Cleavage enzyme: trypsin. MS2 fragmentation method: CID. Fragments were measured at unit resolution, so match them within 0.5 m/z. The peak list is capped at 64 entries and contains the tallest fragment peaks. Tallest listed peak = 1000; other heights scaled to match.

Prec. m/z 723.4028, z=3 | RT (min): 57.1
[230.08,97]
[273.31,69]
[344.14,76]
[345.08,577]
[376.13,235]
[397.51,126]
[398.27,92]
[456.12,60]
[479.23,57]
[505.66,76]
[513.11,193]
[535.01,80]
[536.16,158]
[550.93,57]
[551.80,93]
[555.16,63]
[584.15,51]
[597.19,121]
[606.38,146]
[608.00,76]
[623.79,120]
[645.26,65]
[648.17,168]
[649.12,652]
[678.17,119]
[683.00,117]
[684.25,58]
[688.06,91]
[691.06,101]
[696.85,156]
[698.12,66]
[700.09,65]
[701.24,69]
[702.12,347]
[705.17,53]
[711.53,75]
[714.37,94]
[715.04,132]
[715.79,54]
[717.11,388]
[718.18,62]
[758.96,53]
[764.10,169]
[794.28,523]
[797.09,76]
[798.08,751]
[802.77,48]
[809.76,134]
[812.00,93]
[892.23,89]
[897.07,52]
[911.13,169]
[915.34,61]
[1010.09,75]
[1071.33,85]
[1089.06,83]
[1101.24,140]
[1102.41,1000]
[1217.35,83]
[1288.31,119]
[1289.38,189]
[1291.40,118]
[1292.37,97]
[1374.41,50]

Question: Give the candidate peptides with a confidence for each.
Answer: [+229.1629]-QYYQVVNSYPLAHK[+229.1629]
Probability: 0.99

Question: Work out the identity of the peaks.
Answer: 376.13 = y1; 513.11 = y2; 584.15 = y3; 794.28 = y5; 479.23 = y6++; 812.00 = b4; 911.13 = b5; 606.38 = b8++; 1374.41 = b9; 688.06 = b9++; 597.19 = b8-H2O++; 717.11 = prec-H2O+++

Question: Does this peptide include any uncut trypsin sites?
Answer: Zero.

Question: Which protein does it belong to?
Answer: Probable ATP-dependent RNA helicase DDX20 (Ddx20, Q9JJY4), residues 279 to 292 (not unique: other genes encoding it, 1).

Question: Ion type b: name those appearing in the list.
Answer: b4, b5, b8 and b9.

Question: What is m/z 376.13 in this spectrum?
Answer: The signal at m/z 376.13 corresponds to y1, namely the last residue (K), charge 1+.